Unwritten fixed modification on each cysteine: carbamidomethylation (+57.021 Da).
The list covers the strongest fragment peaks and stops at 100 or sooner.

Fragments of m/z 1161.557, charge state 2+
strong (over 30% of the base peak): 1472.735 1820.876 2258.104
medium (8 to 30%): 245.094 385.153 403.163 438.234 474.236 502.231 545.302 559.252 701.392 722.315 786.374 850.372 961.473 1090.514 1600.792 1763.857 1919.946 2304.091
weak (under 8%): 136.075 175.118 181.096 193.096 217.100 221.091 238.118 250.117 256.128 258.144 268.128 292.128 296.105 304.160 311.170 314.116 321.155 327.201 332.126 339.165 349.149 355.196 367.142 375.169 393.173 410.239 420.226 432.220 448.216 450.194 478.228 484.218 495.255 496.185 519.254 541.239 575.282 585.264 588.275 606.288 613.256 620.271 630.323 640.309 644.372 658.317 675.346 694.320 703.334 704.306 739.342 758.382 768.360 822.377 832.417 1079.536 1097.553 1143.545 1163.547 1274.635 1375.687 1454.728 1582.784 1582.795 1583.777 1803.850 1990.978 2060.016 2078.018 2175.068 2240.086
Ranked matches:
1) M(+15.99)PSAVGYQPTLAEEMGVLQER 99%
Modifications: oxidation on M1 | Formula: C99H160N26O34S2 | Bonds covered: 18 of 20 | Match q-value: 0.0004 | Protein match: ATP synthase subunit beta (atpD, P0ABB6) | Location: 262-282 | Species: Escherichia coli
Annotation: 175.118 y1, 304.160 y2, 432.220 y3, 545.302 y4, 644.372 y5, 701.392 y6, 961.473 y8, 1090.514 y9, 1274.635 y11, 1375.687 y12, 1472.735 y13, 1600.792 y14, 1763.857 y15, 1820.876 y16, 1919.946 y17, 1990.978 y18, 2078.018 y19, 2175.068 y20, 245.094 b2, 332.126 b3, 403.163 b4, 502.231 b5, 559.252 b6, 722.315 b7, 850.372 b8, 1454.728 y13-H2O, 1582.795 y14-H2O, 1583.777 y14-NH3, 1803.850 y16-NH3, 2060.016 y19-H2O, 181.096 b2-CH4SO, 268.128 b3-CH4SO, 314.116 b3-H2O, 339.165 b4-CH4SO, 385.153 b4-H2O, 438.234 b5-CH4SO, 484.218 b5-H2O, 495.255 b6-CH4SO, 541.239 b6-H2O, 658.317 b7-CH4SO, 704.306 b7-H2O, 786.374 b8-CH4SO, 1097.553 b11-CH4SO, 1143.545 b11-H2O, 217.100 a2, 375.169 a4, 474.236 a5, 694.320 a7, 822.377 a8, 193.096 internal GY-CO, 221.091 internal GY, 238.118 internal PSA-H2O, 256.128 internal PSA, 258.144 internal SAV, 292.128 internal YQ, 349.149 internal GYQ, 355.196 internal PSAV, 448.216 internal VGYQ, 575.282 internal PSAVGY, 136.075 imm. Y

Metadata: This sample is of Escherichia coli origin. Sample details: strain: chi1488 (minicell-producing); material: minicells (cell poles); extract: anti-GFP pull-down of MS2-GFP-bound RNA, on-bead tryptic digest. Proteins were digested with trypsin. Mass spectrometer: Q Exactive Plus. Where isotope peaks gave a fragment's charge, it was converted to its singly charged m/z.